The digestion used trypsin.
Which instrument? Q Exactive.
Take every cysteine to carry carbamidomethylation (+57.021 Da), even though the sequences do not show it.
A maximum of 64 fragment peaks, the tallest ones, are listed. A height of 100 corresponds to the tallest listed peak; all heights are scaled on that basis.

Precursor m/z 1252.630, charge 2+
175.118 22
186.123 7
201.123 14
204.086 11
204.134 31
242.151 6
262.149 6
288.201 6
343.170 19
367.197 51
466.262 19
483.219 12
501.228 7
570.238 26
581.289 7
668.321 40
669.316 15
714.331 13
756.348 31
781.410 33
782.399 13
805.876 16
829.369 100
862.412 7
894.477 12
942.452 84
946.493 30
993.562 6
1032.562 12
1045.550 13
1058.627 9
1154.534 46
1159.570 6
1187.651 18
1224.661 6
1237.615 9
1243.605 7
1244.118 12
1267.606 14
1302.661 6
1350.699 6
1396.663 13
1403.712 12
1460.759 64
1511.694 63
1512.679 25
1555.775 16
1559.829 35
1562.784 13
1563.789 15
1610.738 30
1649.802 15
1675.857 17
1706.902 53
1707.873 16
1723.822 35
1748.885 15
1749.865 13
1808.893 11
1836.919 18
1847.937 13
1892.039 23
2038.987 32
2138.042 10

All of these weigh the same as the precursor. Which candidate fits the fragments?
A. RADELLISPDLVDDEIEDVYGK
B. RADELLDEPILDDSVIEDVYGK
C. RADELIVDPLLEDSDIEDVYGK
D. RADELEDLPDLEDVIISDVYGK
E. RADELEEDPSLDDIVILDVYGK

(D)

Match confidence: 99%
Assignments:
y2+: 204.134
y3+: 367.197
y4+: 466.262
y5+: 581.289
y6+: 668.321
y7+: 781.410
y8+: 894.477
y9+: 993.562
y11+: 1237.615
y12+: 1350.699
y14+: 1562.784
y15+: 1675.857
b3+: 343.170
b6+: 714.331
b7+: 829.369
b8+: 942.452
b10+: 1154.534
b11+: 1267.606
b12+: 1396.663
b13+: 1511.694
b13++: 756.348
b14+: 1610.738
b14++: 805.876
b15+: 1723.822
b15++: 862.412
b16+: 1836.919
b18+: 2038.987
b19+: 2138.042
y2-H2O+: 186.123
parent-H2O++: 1243.605
parent-NH3++: 1244.118
IS internal: 201.123
PDLED internal: 570.238
y14+ isotope: 1563.789